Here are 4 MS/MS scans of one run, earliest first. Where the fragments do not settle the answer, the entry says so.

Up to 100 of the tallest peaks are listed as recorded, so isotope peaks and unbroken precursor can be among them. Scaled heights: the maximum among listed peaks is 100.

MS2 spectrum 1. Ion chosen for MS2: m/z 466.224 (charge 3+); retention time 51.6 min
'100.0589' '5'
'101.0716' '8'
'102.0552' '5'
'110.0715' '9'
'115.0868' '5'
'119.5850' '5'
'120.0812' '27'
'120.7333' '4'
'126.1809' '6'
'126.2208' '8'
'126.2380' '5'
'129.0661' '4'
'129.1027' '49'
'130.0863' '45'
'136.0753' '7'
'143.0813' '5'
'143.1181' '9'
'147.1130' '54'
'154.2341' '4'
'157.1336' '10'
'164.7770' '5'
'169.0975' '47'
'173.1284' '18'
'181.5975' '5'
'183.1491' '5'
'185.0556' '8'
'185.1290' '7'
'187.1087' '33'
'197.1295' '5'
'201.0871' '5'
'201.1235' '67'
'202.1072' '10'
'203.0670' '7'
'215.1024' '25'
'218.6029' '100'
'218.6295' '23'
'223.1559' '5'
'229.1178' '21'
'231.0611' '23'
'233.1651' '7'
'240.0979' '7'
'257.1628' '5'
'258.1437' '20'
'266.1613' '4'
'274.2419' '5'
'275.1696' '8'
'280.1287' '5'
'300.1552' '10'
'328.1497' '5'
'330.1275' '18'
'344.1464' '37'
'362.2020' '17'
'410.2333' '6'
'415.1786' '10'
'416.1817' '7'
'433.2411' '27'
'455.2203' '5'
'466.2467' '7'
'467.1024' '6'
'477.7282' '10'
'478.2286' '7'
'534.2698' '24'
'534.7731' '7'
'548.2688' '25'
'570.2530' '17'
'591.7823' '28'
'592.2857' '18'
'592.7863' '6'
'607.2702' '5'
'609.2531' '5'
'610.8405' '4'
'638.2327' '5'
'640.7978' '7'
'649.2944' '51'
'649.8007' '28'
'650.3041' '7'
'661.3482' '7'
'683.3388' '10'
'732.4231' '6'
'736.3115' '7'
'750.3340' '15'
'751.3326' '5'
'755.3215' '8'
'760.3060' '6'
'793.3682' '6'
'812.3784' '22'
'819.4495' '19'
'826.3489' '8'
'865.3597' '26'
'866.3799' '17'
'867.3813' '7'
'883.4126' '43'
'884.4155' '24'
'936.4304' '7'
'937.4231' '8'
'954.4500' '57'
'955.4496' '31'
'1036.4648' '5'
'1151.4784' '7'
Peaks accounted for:
147.1130	y1
275.1696	y2
362.2020	y3
433.2411	y4
548.2688	y5
661.3482	y6
812.3784	y7
883.4126	y8
954.4500	y9
477.7282	y9^2
534.2698	y10^2
591.7823	y11^2
649.2944	y12^2
215.1024	b2
330.1275	b3
736.3115	b7
129.1027	y1-H2O
130.0863	y1-NH3
257.1628	y2-H2O
258.1437	y2-NH3
866.3799	y8-NH3
936.4304	y9-H2O
937.4231	y9-NH3
187.1087	a2
115.0868	int. AA-CO
143.0813	int. AA
157.1336	int. LA-CO
185.1290	int. LA
201.1235	int. DL-CO
203.0670	int. DD-CO
229.1178	int. DL
231.0611	int. DD
300.1552	int. DLA
344.1464	int. DDL
415.1786	int. DDLA
101.0716	Imm-Q
478.2286	y9^2+i
534.7731	y10^2+i
592.2857	y11^2+i
592.7863	y11^2+2i
649.8007	y12^2+i
650.3041	y12^2+2i
867.3813	y8-NH3+i
884.4155	y8+i
955.4496	y9+i
Call: VDDLAAELDASQK, carrying a sodium ion in place of a proton (+21.982 Da) at an undetermined site
How sure: 90%

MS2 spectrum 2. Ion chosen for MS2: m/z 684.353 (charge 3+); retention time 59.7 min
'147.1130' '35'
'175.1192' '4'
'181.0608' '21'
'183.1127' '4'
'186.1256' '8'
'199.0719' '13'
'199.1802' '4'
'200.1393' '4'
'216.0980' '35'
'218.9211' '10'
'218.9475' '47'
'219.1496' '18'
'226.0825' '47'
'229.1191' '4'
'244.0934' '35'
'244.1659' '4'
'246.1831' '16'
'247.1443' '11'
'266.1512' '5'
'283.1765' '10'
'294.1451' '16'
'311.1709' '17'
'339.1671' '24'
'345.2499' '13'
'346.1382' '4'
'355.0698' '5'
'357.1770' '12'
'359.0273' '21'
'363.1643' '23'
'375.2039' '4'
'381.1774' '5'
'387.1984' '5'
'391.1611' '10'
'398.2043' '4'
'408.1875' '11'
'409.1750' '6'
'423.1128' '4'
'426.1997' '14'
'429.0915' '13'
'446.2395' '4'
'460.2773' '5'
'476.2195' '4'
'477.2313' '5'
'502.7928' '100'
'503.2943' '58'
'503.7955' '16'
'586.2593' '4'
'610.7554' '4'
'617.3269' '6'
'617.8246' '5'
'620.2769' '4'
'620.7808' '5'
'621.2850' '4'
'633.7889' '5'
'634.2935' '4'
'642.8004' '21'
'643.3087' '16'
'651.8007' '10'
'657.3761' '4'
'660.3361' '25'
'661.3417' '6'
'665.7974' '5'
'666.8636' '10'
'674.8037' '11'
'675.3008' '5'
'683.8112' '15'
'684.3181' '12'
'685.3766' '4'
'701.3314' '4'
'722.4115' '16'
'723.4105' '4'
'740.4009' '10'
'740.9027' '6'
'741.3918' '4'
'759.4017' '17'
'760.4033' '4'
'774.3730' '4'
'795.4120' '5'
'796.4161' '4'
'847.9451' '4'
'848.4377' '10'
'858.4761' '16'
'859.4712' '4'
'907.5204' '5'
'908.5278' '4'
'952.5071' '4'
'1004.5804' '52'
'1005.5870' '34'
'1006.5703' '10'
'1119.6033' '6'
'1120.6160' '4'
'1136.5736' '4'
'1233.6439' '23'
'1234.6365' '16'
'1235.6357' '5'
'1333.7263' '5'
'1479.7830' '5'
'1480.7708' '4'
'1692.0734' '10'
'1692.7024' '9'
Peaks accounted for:
147.1130	y1
246.1831	y2
345.2499	y3
460.2773	y4
722.4115	y6
907.5204	y7
1004.5804	y8
502.7928	y8^2
1119.6033	y9
1233.6439	y10
617.3269	y10^2
666.8636	y11^2
1479.7830	y12
740.4009	y12^2
847.9451	y14^2
244.0934	b2
357.1770	b3
952.5071	y16-H2O^2
226.0825	b2-H2O
339.1671	b3-H2O
426.1997	b4-H2O
701.3314	b6-H2O
216.0980	a2
219.1496	int. FV-CO
247.1443	int. FV
283.1765	int. PK(cam)
363.1643	int. SQF
375.2039	int. QFV
398.2043	int. DPK(cam)
446.2395	int. PK(cam)Y
477.2313	int. YVDV
660.3361	int. PK(cam)YVD
759.4017	int. PK(cam)YVDV
503.2943	y8^2+i
503.7955	y8^2+2i
617.8246	y10^2+i
661.3417	int. PK(cam)YVD+i
723.4105	y6+i
740.9027	y12^2+i
760.4033	int. PK(cam)YVDV+i
908.5278	y7+i
1005.5870	y8+i
1120.6160	y9+i
1234.6365	y10+i
1235.6357	y10+2i
Call: ENLSQFVNDPK(cam)YVDVVK
How sure: 90%

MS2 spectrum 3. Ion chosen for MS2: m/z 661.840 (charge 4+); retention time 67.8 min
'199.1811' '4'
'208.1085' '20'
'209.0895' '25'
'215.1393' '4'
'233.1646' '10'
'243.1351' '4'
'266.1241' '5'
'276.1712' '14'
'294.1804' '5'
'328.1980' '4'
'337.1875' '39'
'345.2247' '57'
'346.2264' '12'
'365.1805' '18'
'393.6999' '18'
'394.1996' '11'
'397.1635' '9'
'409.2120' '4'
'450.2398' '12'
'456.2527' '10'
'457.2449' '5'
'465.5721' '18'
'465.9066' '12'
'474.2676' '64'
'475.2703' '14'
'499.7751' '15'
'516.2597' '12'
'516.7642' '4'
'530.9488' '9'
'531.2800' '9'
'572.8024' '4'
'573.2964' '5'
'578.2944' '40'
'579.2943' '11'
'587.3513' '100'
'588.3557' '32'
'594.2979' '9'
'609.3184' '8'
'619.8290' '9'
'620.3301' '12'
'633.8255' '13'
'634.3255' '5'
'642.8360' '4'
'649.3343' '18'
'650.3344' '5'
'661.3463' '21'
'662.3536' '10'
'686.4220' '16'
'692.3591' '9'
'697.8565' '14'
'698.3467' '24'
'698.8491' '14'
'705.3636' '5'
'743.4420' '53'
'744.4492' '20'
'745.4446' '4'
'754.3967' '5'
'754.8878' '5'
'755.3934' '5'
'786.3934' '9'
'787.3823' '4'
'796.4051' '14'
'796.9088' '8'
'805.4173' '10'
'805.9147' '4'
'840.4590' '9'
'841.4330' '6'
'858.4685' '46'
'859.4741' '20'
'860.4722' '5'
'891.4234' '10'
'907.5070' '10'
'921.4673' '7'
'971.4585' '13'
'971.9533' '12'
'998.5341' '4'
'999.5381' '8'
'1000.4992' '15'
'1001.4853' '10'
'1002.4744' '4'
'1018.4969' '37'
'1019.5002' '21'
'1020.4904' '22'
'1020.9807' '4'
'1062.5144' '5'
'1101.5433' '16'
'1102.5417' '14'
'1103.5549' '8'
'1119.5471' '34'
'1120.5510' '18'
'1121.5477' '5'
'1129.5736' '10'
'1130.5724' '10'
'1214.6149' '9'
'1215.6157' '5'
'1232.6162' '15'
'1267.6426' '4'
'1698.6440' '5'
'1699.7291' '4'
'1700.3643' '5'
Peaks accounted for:
345.2247	y3
474.2676	y4
587.3513	y5
294.1804	y5^2
686.4220	y6
743.4420	y7
858.4685	y8
1018.4969	y9
1119.5471	y10
642.8360	b12^2
786.3934	b22^3
328.1980	y3-NH3
456.2527	y4-H2O
457.2449	y4-NH3
840.4590	y8-H2O
841.4330	y8-NH3
1000.4992	y9-H2O
1001.4853	y9-NH3
1101.5433	y10-H2O
1214.6149	y11-H2O
208.1085	b2-H2O
209.0895	b2-NH3
365.1805	b4-NH3
578.2944	b6-H2O
649.3343	b7-H2O
787.3823	b8-NH3
393.6999	b8-H2O^2
450.2398	b9-H2O^2
998.5341	b10-H2O
999.5381	b10-NH3
499.7751	b10-H2O^2
1129.5736	b11-H2O
1130.5724	b11-NH3
633.8255	b12-H2O^2
697.8565	b13-H2O^2
698.3467	b13-NH3^2
754.3967	b14-H2O^2
754.8878	b14-NH3^2
805.4173	b15-NH3^2
971.4585	b18-NH3^2
1020.4904	b19-H2O^2
215.1393	int. LT
243.1351	int. LE
266.1241	int. HQ
397.1635	int. MHQ
346.2264	y3+i
394.1996	b8-H2O^2+i
475.2703	y4+i
579.2943	b6-H2O+i
588.3557	y5+i
634.3255	b12-H2O^2+i
650.3344	b7-H2O+i
698.8491	b13-NH3^2+i
744.4492	y7+i
755.3934	b14-NH3^2+i
805.9147	b15-NH3^2+i
859.4741	y8+i
860.4722	y8+2i
971.9533	b18-NH3^2+i
1019.5002	y9+i
1102.5417	y10-H2O+i
1120.5510	y10+i
1121.5477	y10+2i
1215.6157	y11-H2O+i
Call: QPGVVDAHLVMHQLTC(cam)N(deam)GVLEGIR
How sure: 99%

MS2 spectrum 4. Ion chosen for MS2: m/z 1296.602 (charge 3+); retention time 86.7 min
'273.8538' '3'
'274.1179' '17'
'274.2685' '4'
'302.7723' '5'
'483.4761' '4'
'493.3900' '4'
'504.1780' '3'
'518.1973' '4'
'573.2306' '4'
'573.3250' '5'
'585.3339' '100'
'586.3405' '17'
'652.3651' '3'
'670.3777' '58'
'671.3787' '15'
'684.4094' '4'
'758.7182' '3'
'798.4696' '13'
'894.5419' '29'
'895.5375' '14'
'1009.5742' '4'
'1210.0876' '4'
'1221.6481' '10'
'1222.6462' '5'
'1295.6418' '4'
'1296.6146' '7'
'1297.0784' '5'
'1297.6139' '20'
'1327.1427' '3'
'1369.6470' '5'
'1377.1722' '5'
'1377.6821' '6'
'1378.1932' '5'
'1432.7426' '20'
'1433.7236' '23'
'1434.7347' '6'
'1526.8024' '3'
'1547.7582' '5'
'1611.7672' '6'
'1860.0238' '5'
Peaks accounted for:
573.3250	y5
670.3777	y6
798.4696	y7
1526.8024	y13
1210.0876	y20^2
1327.1427	y22^2
274.1179	b2
518.1973	b4
652.3651	y6-H2O
894.5419	y8-NH3
504.1780	int. EDMQ
671.3787	y6+i
895.5375	y8-NH3+i
Call: SWEDMQNEITSFDTVEDFWSLYN(deam)HIKPPSEIK with an M+1 precursor
How sure: 50%
Not ruled out: SWEDMQN(deam)EITSFDTVEDFWSLYNHIKPPSEIK with an M+1 precursor (confidence 20%); SWEDMQNEITSFDTVEDFWSLYNHIKPPSEIK with an M+2 precursor (confidence 10%); SWEDMQ(deam)NEITSFDTVEDFWSLYNHIKPPSEIK with an M+1 precursor (confidence 5%)

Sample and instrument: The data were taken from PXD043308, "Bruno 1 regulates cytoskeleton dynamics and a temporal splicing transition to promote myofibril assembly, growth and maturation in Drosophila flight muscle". Species: Drosophila melanogaster. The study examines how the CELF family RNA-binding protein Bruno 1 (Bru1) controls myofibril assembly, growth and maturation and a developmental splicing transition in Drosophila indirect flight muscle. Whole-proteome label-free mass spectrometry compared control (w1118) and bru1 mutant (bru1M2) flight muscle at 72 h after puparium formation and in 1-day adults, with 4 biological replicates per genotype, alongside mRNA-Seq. Recorded for this sample: material: flight muscle. Proteolysis was carried out with trypsin. Fragmentation was carried out by HCD, with Q Exactive HF as the instrument.